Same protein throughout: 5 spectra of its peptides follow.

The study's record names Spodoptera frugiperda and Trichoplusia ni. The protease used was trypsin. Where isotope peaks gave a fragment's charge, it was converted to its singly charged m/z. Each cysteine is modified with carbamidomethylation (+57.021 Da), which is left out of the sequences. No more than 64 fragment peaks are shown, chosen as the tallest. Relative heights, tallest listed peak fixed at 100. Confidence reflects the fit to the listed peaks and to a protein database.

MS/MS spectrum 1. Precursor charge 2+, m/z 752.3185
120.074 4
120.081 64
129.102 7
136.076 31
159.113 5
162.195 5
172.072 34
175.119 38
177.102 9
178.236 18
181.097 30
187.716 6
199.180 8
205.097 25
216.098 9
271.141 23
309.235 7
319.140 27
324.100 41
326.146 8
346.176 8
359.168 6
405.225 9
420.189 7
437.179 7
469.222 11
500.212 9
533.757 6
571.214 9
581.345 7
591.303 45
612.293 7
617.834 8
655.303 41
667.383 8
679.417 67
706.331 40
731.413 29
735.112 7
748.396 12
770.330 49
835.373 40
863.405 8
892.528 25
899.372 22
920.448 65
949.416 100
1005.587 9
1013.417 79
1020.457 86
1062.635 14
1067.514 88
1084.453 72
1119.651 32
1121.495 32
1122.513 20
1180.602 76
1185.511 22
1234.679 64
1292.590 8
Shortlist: {"FGNTANEDWFM(+15.99)R": "very strong"}
Assignments:
y1 +R 175.12
y3 +FM(+15.99) 469.22
y4 +W 655.30
y5 +D 770.33
y6 +E 899.37
y7 +N 1013.42
y8 +A 1084.45
y9 +T 1185.51
b2 +FG 205.10
b3 +N 319.14
b4 +T 420.19
y3-CH4SO 405.23
y4-CH4SO 591.30
y5-CH4SO 706.33
y6-CH4SO 835.37
y7-CH4SO 949.42
y8-CH4SO 1020.46
y9-CH4SO 1121.50
a2 177.10
F immonium 120.08

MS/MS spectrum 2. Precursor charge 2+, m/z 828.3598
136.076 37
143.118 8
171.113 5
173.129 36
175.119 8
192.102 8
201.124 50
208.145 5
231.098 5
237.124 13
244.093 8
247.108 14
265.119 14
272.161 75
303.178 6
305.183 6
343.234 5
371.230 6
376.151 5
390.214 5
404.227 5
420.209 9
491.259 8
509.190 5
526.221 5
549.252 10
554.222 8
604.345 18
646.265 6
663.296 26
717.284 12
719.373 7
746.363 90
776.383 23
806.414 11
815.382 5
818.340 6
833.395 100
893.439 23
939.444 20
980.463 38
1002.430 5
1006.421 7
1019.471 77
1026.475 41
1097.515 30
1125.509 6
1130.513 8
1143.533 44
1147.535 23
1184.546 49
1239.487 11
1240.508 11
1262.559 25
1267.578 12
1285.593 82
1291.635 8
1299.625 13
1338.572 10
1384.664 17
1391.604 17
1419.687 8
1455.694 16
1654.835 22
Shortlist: {"YTEDQWSPMNTAGR": "very strong"}
Assignments:
y1 +R 175.12
y3 +AG 303.18
y4 +T 404.23
y7 +PMN 746.36
y8 +S 833.40
y9 +W 1019.47
y10 +Q 1147.54
y11 +D 1262.56
y12 +E 1391.60
b2 +YT 265.12
b4 +ED 509.19
y8-H2O 815.38
y10-NH3 1130.51
b2-H2O 247.11
b3-H2O 376.15
a2 237.12
Y immonium 136.08

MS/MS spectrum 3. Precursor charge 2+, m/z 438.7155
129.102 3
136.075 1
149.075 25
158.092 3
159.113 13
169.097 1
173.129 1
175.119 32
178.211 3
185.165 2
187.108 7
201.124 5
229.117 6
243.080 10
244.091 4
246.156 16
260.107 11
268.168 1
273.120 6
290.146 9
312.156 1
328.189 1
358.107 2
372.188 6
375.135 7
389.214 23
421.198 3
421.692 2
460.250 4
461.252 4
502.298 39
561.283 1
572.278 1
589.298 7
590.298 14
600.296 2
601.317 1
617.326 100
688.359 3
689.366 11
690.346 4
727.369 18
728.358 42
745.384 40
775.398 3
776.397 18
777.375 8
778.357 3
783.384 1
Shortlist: {"MQDIVDR": "very strong"}
Assignments:
y1 +R 175.12
y2 +D 290.15
y3 +V 389.21
y4 +I 502.30
y5 +D 617.33
y6 +Q 745.38
b2 +MQ 260.11
b3 +D 375.14
y1-NH3 158.09
y2-NH3 273.12
y3-NH3 372.19
y5-NH3 600.30
y6-H2O 727.37
y6-NH3 728.36
b2-NH3 243.08
b3-NH3 358.11
int(DI-CO) 201.12
int(DI) 229.12
int(QD) 244.09
int(DIV) 328.19

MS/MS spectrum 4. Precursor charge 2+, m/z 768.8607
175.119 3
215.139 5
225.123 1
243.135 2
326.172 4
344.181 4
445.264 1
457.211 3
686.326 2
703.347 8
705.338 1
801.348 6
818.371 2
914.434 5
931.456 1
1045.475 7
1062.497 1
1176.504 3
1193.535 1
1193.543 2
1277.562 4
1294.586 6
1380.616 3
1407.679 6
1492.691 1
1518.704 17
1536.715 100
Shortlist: {"ELTMMIDEENRR": "very strong"}
Assignments:
y1 +R 175.12
y3 +NR 445.26
y5 +EE 703.35
y6 +D 818.37
y7 +I 931.46
y8 +M 1062.50
y9 +M 1193.54
y10 +T 1294.59
y11 +L 1407.68
b2 +EL 243.14
b3 +T 344.18
y5-NH3 686.33
y6-NH3 801.35
y7-NH3 914.43
y8-NH3 1045.48
y9-NH3 1176.50
y10-NH3 1277.56
b2-H2O 225.12
b3-H2O 326.17
b4-H2O 457.21
a2 215.14
prec 1536.72

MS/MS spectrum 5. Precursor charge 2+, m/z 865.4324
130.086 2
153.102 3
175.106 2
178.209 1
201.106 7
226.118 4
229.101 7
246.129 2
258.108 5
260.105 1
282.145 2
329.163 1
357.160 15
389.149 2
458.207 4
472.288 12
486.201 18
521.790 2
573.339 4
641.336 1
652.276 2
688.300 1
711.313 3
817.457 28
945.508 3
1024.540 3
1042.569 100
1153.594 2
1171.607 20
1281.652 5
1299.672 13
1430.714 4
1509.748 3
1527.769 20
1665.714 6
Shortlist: {"TTPMQEPQPFTPISR": "very strong"}
Assignments:
y4 472.29
y5 +T 573.34
y7 +PF 817.46
y8 +Q 945.51
y9 +P 1042.57
y9++ 521.79
y10 +E 1171.61
y11 +Q 1299.67
y12 +M 1430.71
y13 +P 1527.77
b6 688.30
y10-H2O 1153.59
y11-H2O 1281.65
y11-H2O++ 641.34
y13-H2O 1509.75
b3-H2O 282.15
a2 175.11
int(PM-CO) 201.11
int(PQ) 226.12
int(PM) 229.10
int(QE) 258.11
int(MQ) 260.11
int(PMQ) 357.16
int(MQE) 389.15
int(TPMQ) 458.21
int(PMQE) 486.20
int(PMQEPQ) 711.31

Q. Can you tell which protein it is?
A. Eukaryotic translation initiation factor 4 gamma 3 isoform X1 (LOC113495640, A0A7E5VPR5, Trichoplusia ni).